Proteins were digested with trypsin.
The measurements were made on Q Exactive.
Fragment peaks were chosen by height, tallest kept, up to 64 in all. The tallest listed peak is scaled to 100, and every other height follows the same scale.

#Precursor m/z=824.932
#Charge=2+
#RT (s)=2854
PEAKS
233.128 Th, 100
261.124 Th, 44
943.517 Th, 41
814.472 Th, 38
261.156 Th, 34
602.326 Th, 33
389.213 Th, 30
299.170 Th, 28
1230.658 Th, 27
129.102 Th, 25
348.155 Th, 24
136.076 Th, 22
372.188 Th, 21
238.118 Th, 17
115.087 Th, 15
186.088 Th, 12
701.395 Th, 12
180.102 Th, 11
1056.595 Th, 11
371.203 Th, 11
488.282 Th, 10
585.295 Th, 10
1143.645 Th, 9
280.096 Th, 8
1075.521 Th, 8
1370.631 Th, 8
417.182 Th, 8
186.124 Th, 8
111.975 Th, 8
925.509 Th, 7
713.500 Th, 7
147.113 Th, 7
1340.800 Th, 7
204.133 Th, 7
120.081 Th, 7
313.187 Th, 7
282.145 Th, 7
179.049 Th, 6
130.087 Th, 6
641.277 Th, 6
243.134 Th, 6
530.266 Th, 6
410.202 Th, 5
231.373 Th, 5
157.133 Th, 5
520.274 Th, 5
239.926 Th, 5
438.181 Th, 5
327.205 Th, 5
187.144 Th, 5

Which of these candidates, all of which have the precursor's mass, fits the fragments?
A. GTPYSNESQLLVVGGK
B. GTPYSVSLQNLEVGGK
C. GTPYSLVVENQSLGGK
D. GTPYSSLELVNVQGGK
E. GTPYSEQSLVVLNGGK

The answer is GTPYSSLELVNVQGGK, option D.

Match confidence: 0.99
Fragment assignments: 129.102 is y1-H2O; 130.087 is y1-NH3; 136.076 is immonium Y; 147.113 is y1; 186.088 is int(QG); 186.124 is y2-H2O; 204.133 is y2; 233.128 is int(PY-CO); 238.118 is b3-H2O; 243.134 is int(LE); 261.124 is int(PY); 261.156 is y3; 313.187 is int(VNV); 348.155 is int(PYS); 371.203 is y4-H2O; 372.188 is y4-NH3; 389.213 is y4; 488.282 is y5; 585.295 is y6-NH3; 602.326 is y6; 701.395 is y7; 814.472 is y8; 925.509 is y9-H2O; 943.517 is y9; 1056.595 is y10; 1143.645 is y11; 1230.658 is y12